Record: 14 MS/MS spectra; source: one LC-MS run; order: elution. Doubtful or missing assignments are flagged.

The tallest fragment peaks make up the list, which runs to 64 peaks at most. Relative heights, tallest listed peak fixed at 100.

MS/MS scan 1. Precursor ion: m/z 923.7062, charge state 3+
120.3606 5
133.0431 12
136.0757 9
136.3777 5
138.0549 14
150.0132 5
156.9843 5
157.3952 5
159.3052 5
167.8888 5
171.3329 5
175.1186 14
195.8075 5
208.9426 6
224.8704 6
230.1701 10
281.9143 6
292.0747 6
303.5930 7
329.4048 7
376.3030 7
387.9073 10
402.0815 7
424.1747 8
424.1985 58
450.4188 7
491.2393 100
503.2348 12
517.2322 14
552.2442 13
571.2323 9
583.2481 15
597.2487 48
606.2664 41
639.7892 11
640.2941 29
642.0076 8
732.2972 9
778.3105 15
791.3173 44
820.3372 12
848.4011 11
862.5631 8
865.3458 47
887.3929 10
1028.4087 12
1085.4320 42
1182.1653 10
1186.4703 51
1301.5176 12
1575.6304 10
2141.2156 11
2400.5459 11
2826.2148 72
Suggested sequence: (tmt)-GRC(cam)EDGEC(cam)IC(cam)DTGYSGDDC(cam)GVR at M+2 - 99%
Matched peaks: [(133.0431, "immonium C(cam)"), (136.0757, "immonium Y"), (175.1186, "y1"), (230.1701, "whole tag"), (424.1747, "y8-H2O^2"), (424.1985, "b5^2"), (491.2393, "y4"), (517.2322, "b7^2"), (597.2487, "b8^2"), (606.2664, "y5"), (778.3105, "y7"), (791.3173, "b11^2"), (865.3458, "y8"), (887.3929, "b6-NH3"), (1028.4087, "y9"), (1085.4320, "y10"), (1186.4703, "y11")]

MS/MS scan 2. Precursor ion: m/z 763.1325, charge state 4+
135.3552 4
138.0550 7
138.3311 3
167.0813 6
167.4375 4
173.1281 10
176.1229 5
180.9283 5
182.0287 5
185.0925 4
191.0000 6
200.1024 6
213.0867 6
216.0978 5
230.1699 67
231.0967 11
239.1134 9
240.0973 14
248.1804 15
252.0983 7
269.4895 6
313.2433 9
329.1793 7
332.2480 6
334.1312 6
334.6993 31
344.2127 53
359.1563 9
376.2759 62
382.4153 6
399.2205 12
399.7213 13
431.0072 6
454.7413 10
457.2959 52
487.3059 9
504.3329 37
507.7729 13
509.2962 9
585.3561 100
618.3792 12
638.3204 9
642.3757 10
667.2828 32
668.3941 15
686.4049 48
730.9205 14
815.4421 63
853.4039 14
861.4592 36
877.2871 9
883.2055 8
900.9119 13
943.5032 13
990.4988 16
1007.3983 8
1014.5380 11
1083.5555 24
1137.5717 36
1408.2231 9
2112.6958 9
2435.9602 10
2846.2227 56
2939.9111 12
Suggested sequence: (tmt)-NLQTEQASLQSENTHFENENQK(tmt) at M+2 - 98%
Matched peaks: [(200.1024, "internal-QA"), (213.0867, "internal-TE-H2O"), (216.0978, "internal-QS"), (230.1699, "whole tag"), (231.0967, "internal-TE"), (239.1134, "internal-TH"), (329.1793, "internal-SLQ"), (344.2127, "b1"), (359.1563, "internal-QTE"), (376.2759, "y1"), (457.2959, "b2"), (487.3059, "y2-NH3"), (504.3329, "y2"), (585.3561, "b3"), (618.3792, "y3"), (668.3941, "b4-H2O"), (686.4049, "b4"), (815.4421, "b5"), (853.4039, "y12^2"), (861.4592, "y5"), (943.5032, "b6"), (990.4988, "y6"), (1014.5380, "b7"), (1083.5555, "b8-H2O"), (1137.5717, "y7")]

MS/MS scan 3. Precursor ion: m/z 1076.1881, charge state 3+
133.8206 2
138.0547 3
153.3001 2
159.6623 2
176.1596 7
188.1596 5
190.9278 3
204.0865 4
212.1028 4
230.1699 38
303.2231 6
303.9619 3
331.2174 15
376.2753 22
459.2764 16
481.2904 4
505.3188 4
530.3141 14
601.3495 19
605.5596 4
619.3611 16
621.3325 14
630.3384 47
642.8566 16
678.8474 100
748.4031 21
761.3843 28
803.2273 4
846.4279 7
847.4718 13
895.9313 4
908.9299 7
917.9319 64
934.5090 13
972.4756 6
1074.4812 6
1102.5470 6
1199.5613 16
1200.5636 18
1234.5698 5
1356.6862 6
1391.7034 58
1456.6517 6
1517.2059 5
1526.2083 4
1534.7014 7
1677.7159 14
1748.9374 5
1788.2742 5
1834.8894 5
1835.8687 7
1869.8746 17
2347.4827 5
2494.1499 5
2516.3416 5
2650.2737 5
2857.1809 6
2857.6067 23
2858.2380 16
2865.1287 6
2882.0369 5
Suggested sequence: (tmt)-TQAAC(cam)PNIRN(deam)SFEDPC(cam)SLSVENEK(tmt) at M+1 - 90%
Matched peaks: [(212.1028, "internal-PN"), (230.1699, "whole tag"), (303.2231, "a1"), (331.2174, "b1"), (376.2753, "y1"), (459.2764, "b2"), (481.2904, "internal-PNIR"), (505.3188, "y2"), (530.3141, "b3"), (601.3495, "b4"), (619.3611, "y3"), (621.3325, "b9^2"), (678.8474, "b10^2"), (748.4031, "y4"), (761.3843, "b5"), (847.4718, "y5"), (908.9299, "b14-H2O^2"), (917.9319, "b14^2"), (934.5090, "y6"), (972.4756, "b7"), (1356.6862, "b10"), (1391.7034, "y10"), (1869.8746, "y14")]

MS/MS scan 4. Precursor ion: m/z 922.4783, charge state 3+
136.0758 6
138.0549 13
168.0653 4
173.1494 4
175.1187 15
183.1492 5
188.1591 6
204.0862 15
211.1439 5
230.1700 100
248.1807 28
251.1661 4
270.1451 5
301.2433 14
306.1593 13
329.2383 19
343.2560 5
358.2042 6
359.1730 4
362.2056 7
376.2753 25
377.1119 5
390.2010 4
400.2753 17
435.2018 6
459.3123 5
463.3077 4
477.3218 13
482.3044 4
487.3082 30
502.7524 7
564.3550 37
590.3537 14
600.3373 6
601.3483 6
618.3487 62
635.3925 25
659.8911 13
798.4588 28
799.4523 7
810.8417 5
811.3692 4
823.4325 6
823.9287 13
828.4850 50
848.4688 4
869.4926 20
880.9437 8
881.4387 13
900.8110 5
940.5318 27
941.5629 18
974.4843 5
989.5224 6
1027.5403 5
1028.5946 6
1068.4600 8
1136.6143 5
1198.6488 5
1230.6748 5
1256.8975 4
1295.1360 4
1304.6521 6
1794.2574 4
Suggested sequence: (tmt)-VASMPLISSTC(cam)DM(ox)VSAAYASTK(tmt) at M+1 - 90%
Matched peaks: [(136.0758, "immonium Y"), (183.1492, "internal-PL-CO"), (211.1439, "internal-PL"), (230.1700, "whole tag"), (301.2433, "a1"), (329.2383, "b1"), (376.2753, "y1"), (377.1119, "internal-TC(cam)D"), (400.2753, "b2"), (459.3123, "a3"), (477.3218, "y2"), (487.3082, "b3"), (564.3550, "y3"), (590.3537, "a4"), (600.3373, "b4-H2O"), (618.3487, "b4"), (635.3925, "y4"), (798.4588, "y5"), (828.4850, "b6"), (869.4926, "y6"), (940.5318, "y7"), (941.5629, "b7"), (1028.5946, "b8")]

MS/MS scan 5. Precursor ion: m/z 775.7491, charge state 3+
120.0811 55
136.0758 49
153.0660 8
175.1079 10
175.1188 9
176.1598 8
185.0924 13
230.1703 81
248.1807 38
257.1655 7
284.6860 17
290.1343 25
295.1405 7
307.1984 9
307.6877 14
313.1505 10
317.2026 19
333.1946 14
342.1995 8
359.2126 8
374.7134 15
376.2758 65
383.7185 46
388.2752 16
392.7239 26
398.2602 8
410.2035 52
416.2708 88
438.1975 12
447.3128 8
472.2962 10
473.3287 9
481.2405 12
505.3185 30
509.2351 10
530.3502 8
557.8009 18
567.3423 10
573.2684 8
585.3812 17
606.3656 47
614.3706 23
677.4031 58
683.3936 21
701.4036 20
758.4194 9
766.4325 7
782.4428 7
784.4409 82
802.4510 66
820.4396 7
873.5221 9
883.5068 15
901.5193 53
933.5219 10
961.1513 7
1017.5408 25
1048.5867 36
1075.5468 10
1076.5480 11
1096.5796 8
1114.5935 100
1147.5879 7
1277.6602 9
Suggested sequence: (tmt)-SVPTSTVFYPSD(-h2o)GVATEK(tmt) - 50% or (tmt)-SVPTSTVFYPS(-h2o)DGVATEK(tmt) - 35%
The peaks do not settle the modification site.
Matched peaks (first sequence): [(120.0811, "immonium F"), (136.0758, "immonium Y"), (185.0924, "internal-PS"), (230.1703, "whole tag"), (290.1343, "internal-TST"), (317.2026, "b1"), (376.2758, "y1"), (388.2752, "a2"), (398.2602, "b2-H2O"), (416.2708, "b2"), (438.1975, "internal-PSD(-h2o)GV"), (505.3185, "y2"), (509.2351, "internal-PSD(-h2o)GVA"), (557.8009, "y9^2"), (606.3656, "y3"), (614.3706, "b4"), (677.4031, "y4"), (683.3936, "b5-H2O"), (701.4036, "b5"), (784.4409, "b6-H2O"), (802.4510, "b6"), (873.5221, "a7"), (883.5068, "b7-H2O"), (901.5193, "b7"), (1017.5408, "y8"), (1048.5867, "b8"), (1096.5796, "y9-H2O"), (1114.5935, "y9"), (1277.6602, "y10")]

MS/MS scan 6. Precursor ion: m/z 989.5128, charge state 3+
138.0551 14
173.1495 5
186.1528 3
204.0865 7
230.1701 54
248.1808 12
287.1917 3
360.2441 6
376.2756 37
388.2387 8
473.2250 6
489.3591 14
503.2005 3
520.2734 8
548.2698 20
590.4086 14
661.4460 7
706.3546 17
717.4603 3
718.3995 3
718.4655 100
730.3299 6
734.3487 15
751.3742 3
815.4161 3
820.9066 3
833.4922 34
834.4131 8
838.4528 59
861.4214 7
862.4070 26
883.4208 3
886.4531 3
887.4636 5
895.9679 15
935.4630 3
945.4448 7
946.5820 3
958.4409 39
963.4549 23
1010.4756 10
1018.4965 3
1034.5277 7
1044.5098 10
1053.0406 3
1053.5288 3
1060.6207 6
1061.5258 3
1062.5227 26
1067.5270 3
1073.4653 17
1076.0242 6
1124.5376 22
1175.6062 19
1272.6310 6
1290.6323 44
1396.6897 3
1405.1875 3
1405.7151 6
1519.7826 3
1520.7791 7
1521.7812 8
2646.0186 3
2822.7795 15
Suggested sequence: (tmt)-GTC(cam)WQTVIDGRC(cam)EININ(deam)GATLK(tmt) at M+1 - 90%
Matched peaks: [(230.1701, "whole tag"), (287.1917, "b1"), (360.2441, "a2"), (376.2756, "y1"), (388.2387, "b2"), (489.3591, "y2"), (503.2005, "internal-GRC(cam)E"), (520.2734, "a3"), (548.2698, "b3"), (590.4086, "y3"), (661.4460, "y4"), (706.3546, "a4"), (718.4655, "y5"), (734.3487, "b4"), (833.4922, "y6"), (834.4131, "a5"), (838.4528, "y13^2"), (862.4070, "b5"), (895.9679, "y14^2"), (935.4630, "a6"), (945.4448, "b6-H2O"), (946.5820, "y7"), (963.4549, "b6"), (1010.4756, "b15^2"), (1034.5277, "a7"), (1044.5098, "b7-H2O"), (1060.6207, "y8"), (1062.5227, "b7"), (1124.5376, "b17^2"), (1175.6062, "b8"), (1272.6310, "b9-H2O"), (1290.6323, "b9")]

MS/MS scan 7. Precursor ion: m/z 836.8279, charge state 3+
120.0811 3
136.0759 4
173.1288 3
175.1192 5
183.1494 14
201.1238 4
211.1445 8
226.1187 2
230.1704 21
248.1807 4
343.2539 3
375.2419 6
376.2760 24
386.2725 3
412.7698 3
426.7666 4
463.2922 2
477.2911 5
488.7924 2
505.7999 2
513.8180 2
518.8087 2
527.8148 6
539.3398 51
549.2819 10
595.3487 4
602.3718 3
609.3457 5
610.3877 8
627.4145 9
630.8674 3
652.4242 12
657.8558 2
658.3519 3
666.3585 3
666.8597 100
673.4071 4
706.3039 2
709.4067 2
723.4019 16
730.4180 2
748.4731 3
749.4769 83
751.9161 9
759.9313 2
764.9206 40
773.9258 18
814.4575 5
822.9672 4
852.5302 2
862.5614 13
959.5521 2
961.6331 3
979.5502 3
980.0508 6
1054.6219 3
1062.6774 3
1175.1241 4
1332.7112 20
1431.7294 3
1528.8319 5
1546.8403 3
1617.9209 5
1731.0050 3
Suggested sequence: (tmt)-RLQPQTTYDITVLPIYK(tmt) at M+1 - 99%
Matched peaks: [(136.0759, "immonium Y"), (173.1288, "internal-TV-CO"), (183.1494, "internal-LP-CO"), (201.1238, "internal-TV"), (211.1445, "internal-LP"), (226.1187, "internal-QP"), (230.1704, "whole tag"), (375.2419, "y4^2"), (376.2760, "y1"), (386.2725, "b1"), (426.7666, "b5^2"), (477.2911, "b6^2"), (518.8087, "b7-H2O^2"), (527.8148, "b7^2"), (539.3398, "y2"), (609.3457, "b8^2"), (610.3877, "b3-NH3"), (627.4145, "b3"), (652.4242, "y3"), (657.8558, "b9-H2O^2"), (658.3519, "b9-NH3^2"), (666.8597, "b9^2"), (706.3039, "internal-PQTTYD"), (723.4019, "b10^2"), (749.4769, "y4"), (764.9206, "b11-H2O^2"), (773.9258, "b11^2"), (814.4575, "b12-H2O^2"), (852.5302, "b5"), (862.5614, "y5"), (961.6331, "y6"), (1054.6219, "b7"), (1062.6774, "y7"), (1332.7112, "b9"), (1528.8319, "b11-H2O"), (1546.8403, "b11")]

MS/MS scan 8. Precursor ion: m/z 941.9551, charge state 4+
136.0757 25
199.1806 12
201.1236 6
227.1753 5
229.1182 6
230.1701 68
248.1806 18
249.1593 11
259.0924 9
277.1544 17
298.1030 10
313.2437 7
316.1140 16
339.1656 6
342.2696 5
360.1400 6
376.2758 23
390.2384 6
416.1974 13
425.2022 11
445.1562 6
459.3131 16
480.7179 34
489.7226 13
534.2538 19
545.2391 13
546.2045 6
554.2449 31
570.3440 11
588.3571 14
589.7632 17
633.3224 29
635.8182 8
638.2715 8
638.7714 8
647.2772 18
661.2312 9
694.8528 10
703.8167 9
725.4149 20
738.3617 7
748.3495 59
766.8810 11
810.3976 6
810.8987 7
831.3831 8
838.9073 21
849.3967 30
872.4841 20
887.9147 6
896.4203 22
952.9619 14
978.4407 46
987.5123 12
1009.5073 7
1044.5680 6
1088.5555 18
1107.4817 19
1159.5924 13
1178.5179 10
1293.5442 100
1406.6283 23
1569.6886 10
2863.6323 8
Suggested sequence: (tmt)-SGC(cam)VDTEEADIYLLIDGSGSTQATDFHEM(ox)K(tmt) at M+1 - 90%
Matched peaks: [(136.0757, "immonium Y"), (230.1701, "whole tag"), (298.1030, "internal-EAD-H2O"), (316.1140, "internal-EAD"), (360.1400, "internal-TEE"), (376.2758, "y1"), (390.2384, "internal-IYL"), (445.1562, "internal-EEAD"), (459.3131, "y2-CH4SO"), (534.2538, "b3"), (588.3571, "y3-CH4SO"), (633.3224, "b4"), (725.4149, "y4-CH4SO"), (748.3495, "b5"), (831.3831, "b6-H2O"), (849.3967, "b6"), (872.4841, "y5-CH4SO"), (978.4407, "b7"), (987.5123, "y6-CH4SO"), (1088.5555, "y7-CH4SO"), (1107.4817, "b8"), (1159.5924, "y8-CH4SO"), (1178.5179, "b9"), (1293.5442, "b10"), (1406.6283, "b11"), (1569.6886, "b12")]

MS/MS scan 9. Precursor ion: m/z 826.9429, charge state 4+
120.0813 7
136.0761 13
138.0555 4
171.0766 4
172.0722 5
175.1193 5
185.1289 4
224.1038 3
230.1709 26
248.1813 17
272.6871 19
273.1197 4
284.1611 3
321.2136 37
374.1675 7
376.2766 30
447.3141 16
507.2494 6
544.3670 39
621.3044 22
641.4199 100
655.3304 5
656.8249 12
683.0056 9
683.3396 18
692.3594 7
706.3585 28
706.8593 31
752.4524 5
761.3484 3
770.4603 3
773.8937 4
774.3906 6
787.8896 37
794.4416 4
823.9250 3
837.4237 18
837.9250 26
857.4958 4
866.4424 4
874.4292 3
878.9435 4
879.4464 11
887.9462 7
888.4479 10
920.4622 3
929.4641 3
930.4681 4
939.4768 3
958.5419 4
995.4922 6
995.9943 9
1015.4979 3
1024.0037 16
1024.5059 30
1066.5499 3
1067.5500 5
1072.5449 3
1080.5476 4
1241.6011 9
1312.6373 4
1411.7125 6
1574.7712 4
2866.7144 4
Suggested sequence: (tmt)-FYDRSDIDAVYVTTNGIIATSEPPAK(tmt) at M+3 - 99%
Matched peaks: [(120.0813, "immonium F"), (136.0761, "immonium Y"), (172.0722, "internal-NG"), (185.1289, "internal-IA"), (230.1709, "whole tag"), (272.6871, "y3^2"), (273.1197, "internal-TNG"), (321.2136, "y4^2"), (374.1675, "internal-TTNG"), (376.2766, "y1"), (447.3141, "y2"), (507.2494, "b6^2"), (544.3670, "y3"), (621.3044, "b8^2"), (641.4199, "y4"), (655.3304, "b3"), (656.8249, "b9^2"), (706.3585, "b10^2"), (706.8593, "b10^2 isotope"), (752.4524, "y5-H2O"), (770.4603, "y5"), (787.8896, "b11^2"), (837.4237, "b12^2"), (837.9250, "b12^2 isotope"), (857.4958, "y6"), (878.9435, "b13-H2O^2"), (879.4464, "b13-H2O^2 isotope"), (887.9462, "b13^2"), (888.4479, "b13^2 isotope"), (929.4641, "b14-H2O^2"), (958.5419, "y7"), (995.4922, "b15^2"), (995.9943, "b15^2 isotope"), (1015.4979, "b16-NH3^2"), (1024.0037, "b16^2"), (1024.5059, "b16^2 isotope"), (1080.5476, "b17^2"), (1241.6011, "b8"), (1312.6373, "b9"), (1411.7125, "b10"), (1574.7712, "b11")]

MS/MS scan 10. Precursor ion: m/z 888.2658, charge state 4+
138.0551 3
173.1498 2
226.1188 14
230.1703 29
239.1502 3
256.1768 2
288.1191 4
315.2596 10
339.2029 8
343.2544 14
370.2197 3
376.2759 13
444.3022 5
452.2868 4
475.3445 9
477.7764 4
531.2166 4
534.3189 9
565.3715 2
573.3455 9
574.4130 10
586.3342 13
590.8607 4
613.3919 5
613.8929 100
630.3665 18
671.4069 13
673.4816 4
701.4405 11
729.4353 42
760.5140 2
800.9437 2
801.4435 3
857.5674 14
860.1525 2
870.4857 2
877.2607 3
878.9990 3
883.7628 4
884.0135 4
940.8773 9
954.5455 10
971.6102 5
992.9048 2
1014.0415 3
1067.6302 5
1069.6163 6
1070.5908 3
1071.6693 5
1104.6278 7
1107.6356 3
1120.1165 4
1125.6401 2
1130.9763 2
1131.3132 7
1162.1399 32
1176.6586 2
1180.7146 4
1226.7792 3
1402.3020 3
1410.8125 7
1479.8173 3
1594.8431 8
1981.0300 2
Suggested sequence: (tmt)-ITEGVPQLLIVLTADRSGDDVRNPSVVVK(tmt) at M+1 - 99%
Matched peaks: [(226.1188, "internal-PQ"), (230.1703, "whole tag"), (256.1768, "internal-VR"), (288.1191, "internal-TEG"), (315.2596, "a1"), (339.2029, "internal-PQL"), (343.2544, "b1"), (370.2197, "internal-VRN"), (376.2759, "y1"), (444.3022, "b2"), (452.2868, "internal-PQLL"), (475.3445, "y2"), (565.3715, "internal-PQLLI"), (573.3455, "b3"), (574.4130, "y3"), (586.3342, "y14^3"), (613.8929, "y9^2"), (630.3665, "b4"), (671.4069, "y10^2"), (673.4816, "y4"), (701.4405, "a5"), (729.4353, "b5"), (760.5140, "y5"), (800.9437, "y13^2"), (801.4435, "y13^2 isotope"), (857.5674, "y6"), (860.1525, "b22^3"), (870.4857, "y14-NH3^2"), (878.9990, "y14^2"), (883.7628, "prec-NH3^4"), (884.0135, "prec-NH3^4 isotope"), (940.8773, "y24^3"), (954.5455, "b7"), (971.6102, "y7"), (992.9048, "y26^3"), (1014.0415, "y17-NH3^2"), (1067.6302, "b8"), (1070.5908, "y18-NH3^2"), (1104.6278, "b19^2"), (1120.1165, "y19-NH3^2"), (1162.1399, "b20^2"), (1176.6586, "y20-NH3^2"), (1180.7146, "b9"), (1226.7792, "y9"), (1402.3020, "y24-NH3^2"), (1410.8125, "y24^2"), (1479.8173, "b26-NH3^2")]

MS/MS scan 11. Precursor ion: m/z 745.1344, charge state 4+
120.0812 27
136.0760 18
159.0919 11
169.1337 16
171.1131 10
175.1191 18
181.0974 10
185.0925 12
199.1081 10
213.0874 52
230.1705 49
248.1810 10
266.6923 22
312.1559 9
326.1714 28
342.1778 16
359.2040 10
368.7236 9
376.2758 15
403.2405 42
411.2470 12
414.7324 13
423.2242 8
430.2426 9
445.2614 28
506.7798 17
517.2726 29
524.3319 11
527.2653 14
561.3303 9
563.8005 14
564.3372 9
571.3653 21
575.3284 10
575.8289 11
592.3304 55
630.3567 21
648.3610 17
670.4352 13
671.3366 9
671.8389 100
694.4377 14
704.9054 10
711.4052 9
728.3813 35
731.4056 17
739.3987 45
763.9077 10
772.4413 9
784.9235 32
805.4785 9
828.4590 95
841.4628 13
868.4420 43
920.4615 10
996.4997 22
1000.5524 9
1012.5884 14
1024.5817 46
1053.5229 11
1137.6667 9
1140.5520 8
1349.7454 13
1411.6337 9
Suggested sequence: (tmt)-SQFFEQGSSDSVVPDLPVPTISAPSR at M+1 - 99%
Matched peaks: [(120.0812, "immonium F"), (171.1131, "internal-PT-CO"), (175.1191, "y1"), (181.0974, "internal-PT-H2O"), (185.0925, "internal-PS"), (199.1081, "internal-PT"), (213.0874, "internal-PD"), (230.1705, "whole tag"), (312.1559, "internal-VPD"), (326.1714, "internal-PDL"), (342.1778, "y3-NH3"), (359.2040, "y3"), (414.7324, "y8^2"), (423.2242, "internal-PDLP"), (430.2426, "y4"), (445.2614, "b2"), (517.2726, "y5"), (564.3372, "a3"), (592.3304, "b3"), (630.3567, "y6"), (711.4052, "a4"), (731.4056, "y7"), (739.3987, "b4"), (828.4590, "y8"), (868.4420, "b5"), (996.4997, "b6"), (1024.5817, "y10"), (1053.5229, "b7"), (1137.6667, "y11"), (1140.5520, "b8"), (1349.7454, "y13"), (1411.6337, "b11-H2O")]

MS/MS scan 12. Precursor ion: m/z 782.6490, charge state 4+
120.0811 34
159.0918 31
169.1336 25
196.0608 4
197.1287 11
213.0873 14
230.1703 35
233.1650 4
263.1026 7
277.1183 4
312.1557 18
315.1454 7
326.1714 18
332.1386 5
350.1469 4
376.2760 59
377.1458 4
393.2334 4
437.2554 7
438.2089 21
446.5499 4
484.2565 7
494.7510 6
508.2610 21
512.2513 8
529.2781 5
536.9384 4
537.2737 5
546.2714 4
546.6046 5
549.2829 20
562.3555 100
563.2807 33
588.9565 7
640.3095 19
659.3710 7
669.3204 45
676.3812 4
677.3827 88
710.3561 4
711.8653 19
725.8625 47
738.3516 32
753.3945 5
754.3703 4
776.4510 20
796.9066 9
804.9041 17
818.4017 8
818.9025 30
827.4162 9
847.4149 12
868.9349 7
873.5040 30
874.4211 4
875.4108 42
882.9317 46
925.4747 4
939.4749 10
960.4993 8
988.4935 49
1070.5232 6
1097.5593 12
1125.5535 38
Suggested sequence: (tmt)-YDTEHLHPDLWQIFDNPVDWK(tmt) at M+1 - 99%
Matched peaks: [(120.0811, "immonium F"), (159.0918, "immonium W"), (169.1336, "internal-PV-CO"), (197.1287, "internal-PV"), (213.0873, "internal-PD"), (230.1703, "whole tag"), (263.1026, "internal-FD"), (312.1557, "internal-PVD"), (315.1454, "internal-WQ"), (326.1714, "internal-PDL"), (350.1469, "internal-HPD"), (376.2760, "y1"), (377.1458, "internal-FDN"), (393.2334, "b1"), (437.2554, "y5^2"), (438.2089, "b5^2"), (446.5499, "b9^3"), (494.7510, "b6^2"), (508.2610, "b2"), (512.2513, "internal-PDLW"), (546.2714, "b11^3"), (546.6046, "b11^3 isotope"), (562.3555, "y2"), (563.2807, "b7^2"), (588.9565, "b12^3"), (640.3095, "internal-PDLWQ"), (659.3710, "y3-H2O"), (669.3204, "b9^2"), (677.3827, "y3"), (710.3561, "a4"), (725.8625, "b10^2"), (738.3516, "b4"), (753.3945, "internal-PDLWQI"), (776.4510, "y4"), (818.9025, "b11^2"), (847.4149, "a5"), (873.5040, "y5"), (874.4211, "b12-NH3^2"), (875.4108, "b5"), (882.9317, "b12^2"), (939.4749, "b13^2"), (960.4993, "a6"), (988.4935, "b6"), (1070.5232, "b15^2"), (1097.5593, "a7"), (1125.5535, "b7")]

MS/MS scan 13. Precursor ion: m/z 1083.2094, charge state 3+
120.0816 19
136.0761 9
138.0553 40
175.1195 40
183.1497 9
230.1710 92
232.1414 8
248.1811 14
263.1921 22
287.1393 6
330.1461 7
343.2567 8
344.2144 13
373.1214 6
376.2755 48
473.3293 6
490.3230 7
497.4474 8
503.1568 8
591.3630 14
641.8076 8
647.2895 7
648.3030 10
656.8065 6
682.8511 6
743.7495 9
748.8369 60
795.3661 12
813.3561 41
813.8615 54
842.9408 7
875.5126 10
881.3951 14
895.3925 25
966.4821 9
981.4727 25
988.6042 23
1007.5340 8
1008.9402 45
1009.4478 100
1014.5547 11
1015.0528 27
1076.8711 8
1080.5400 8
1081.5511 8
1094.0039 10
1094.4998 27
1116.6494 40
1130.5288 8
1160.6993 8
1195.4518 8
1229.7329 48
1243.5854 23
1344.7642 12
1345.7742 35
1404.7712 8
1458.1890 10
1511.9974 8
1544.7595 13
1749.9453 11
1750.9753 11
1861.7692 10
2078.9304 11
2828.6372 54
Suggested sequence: (tmt)-NC(cam)GSFTREEADEYIDIGALNGIFVLGR at M+2 - 99%
Matched peaks: [(120.0816, "immonium F"), (136.0761, "immonium Y"), (175.1195, "y1"), (230.1710, "whole tag"), (232.1414, "y2"), (344.2144, "b1"), (591.3630, "y5"), (647.2895, "b9-NH3^2"), (648.3030, "b4"), (748.8369, "b11^2"), (795.3661, "b5"), (813.3561, "b12^2"), (813.8615, "b12^2 isotope"), (875.5126, "y8"), (988.6042, "y9"), (1008.9402, "b15^2"), (1009.4478, "b15^2 isotope"), (1076.8711, "prec-NH3^3"), (1094.0039, "b17^2"), (1094.4998, "b17^2 isotope"), (1116.6494, "y11"), (1229.7329, "y12"), (1344.7642, "y13"), (1345.7742, "y13 isotope"), (1749.9453, "y16")]

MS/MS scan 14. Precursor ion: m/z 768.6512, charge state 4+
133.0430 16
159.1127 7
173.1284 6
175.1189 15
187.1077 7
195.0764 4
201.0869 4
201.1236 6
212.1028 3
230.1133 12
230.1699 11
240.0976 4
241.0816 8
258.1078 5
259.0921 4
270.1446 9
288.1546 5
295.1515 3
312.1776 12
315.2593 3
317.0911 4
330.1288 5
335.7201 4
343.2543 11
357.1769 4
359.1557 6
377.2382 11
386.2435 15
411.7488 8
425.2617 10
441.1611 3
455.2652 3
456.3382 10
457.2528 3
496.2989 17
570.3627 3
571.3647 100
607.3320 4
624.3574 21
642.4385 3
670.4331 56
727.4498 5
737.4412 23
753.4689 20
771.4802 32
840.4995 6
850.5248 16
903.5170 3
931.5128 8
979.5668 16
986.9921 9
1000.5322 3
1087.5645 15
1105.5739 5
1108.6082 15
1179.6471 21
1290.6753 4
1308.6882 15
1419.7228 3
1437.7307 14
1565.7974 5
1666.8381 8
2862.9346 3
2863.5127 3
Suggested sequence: (tmt)-LLDVTC(cam)SSLSVTQEEAEELLQALHR at M+1 - 99%
Matched peaks: [(133.0430, "immonium C(cam)"), (159.1127, "internal-SV-CO"), (173.1284, "internal-VT-CO"), (175.1189, "y1"), (187.1077, "internal-SV"), (201.0869, "internal-EA"), (201.1236, "internal-VT"), (212.1028, "internal-TQ-H2O"), (230.1133, "internal-TQ"), (230.1699, "whole tag"), (240.0976, "internal-QE-H2O"), (241.0816, "internal-EE-H2O"), (258.1078, "internal-QE"), (259.0921, "internal-EE"), (270.1446, "internal-SSL-H2O"), (288.1546, "internal-SSL"), (295.1515, "y2-NH3"), (312.1776, "y2"), (315.2593, "a1"), (330.1288, "internal-EEA"), (343.2543, "b1"), (359.1557, "internal-TQE"), (425.2617, "y3"), (456.3382, "b2"), (496.2989, "y4"), (571.3647, "b3"), (607.3320, "y5-NH3"), (624.3574, "y5"), (642.4385, "a4"), (670.4331, "b4"), (737.4412, "y6"), (753.4689, "b5-H2O"), (771.4802, "b5"), (850.5248, "y7"), (903.5170, "a6"), (931.5128, "b6"), (979.5668, "y8"), (1000.5322, "b7-H2O"), (1087.5645, "b8-H2O"), (1105.5739, "b8"), (1108.6082, "y9"), (1179.6471, "y10"), (1290.6753, "y11-H2O"), (1308.6882, "y11"), (1419.7228, "y12-H2O"), (1437.7307, "y12"), (1565.7974, "y13"), (1666.8381, "y14")]

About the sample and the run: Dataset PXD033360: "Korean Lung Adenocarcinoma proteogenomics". Organism: Homo sapiens. Sample conditions: material: lung tissue; clinical group: never-smoker lung adenocarcinoma without EGFR or ALK alteration; extract: tryptic peptides, high-pH reversed-phase fraction, global proteome; fraction: 18. The digesting enzyme was trypsin. The measurements used Q Exactive as the mass spectrometer and HCD for fragmentation.